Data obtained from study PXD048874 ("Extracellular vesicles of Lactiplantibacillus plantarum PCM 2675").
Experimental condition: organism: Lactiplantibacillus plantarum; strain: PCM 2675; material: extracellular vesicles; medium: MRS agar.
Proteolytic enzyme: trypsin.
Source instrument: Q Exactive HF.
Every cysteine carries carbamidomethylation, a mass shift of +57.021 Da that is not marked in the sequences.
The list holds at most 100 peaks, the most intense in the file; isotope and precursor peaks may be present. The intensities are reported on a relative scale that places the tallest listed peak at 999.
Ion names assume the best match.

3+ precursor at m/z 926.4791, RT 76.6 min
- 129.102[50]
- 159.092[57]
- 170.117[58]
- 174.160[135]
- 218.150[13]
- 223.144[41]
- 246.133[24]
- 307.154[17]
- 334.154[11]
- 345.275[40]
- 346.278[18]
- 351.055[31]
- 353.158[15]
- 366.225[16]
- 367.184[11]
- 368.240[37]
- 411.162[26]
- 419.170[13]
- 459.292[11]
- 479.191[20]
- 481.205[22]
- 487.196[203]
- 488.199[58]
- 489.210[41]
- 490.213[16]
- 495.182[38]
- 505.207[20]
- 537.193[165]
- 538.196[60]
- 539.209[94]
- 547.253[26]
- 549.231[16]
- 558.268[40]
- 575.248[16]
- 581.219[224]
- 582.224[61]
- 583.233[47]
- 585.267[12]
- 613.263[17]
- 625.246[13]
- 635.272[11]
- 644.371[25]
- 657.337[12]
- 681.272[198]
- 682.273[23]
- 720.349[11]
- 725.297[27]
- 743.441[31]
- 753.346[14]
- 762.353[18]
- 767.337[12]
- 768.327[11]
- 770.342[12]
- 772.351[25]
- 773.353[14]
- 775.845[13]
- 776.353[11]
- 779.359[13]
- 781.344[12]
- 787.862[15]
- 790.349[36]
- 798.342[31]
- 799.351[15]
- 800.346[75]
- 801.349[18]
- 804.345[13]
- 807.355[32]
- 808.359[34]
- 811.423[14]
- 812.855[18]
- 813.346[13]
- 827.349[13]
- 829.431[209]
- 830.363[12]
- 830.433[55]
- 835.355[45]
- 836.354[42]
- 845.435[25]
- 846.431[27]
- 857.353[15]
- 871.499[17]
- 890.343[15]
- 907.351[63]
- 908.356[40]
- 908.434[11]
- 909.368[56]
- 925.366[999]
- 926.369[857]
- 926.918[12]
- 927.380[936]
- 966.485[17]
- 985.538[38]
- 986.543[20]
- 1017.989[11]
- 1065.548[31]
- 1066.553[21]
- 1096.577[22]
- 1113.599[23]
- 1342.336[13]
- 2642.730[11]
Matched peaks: y(2) +AK (218.150), y(4) +QI (459.292), y(6) +NA (644.371), y(7) +V (743.441), y(8) +Q (871.499), y(9) +N (985.538), y(10) +Q (1113.599), b(4) (558.268), b(5) +V (657.337), b(7) +TA (829.431), b(8) +H (966.485), b(9) +V (1065.548), b(17)++ (1017.989), y(1)-H2O (129.102), y(10)-NH3 (1096.577), imm(W) (159.092), b(7) isotope (830.433), y(9) isotope (986.543), b(9) isotope (1066.553)
Best candidate: (pyro)-QIFWVTAHVPTQSWQNQVNAQIAK - 99%
Formula: C128H189N35O35
Error: +2.5 ppm
Share of listed intensity explained: 11%
Bonds covered: 12 of 23
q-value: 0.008
Observed mass: 2776.415 Da
Stretches of unproven order: Q1-W4, T6-A7, P10-W14, N19-A20, Q21-I22, A23-K24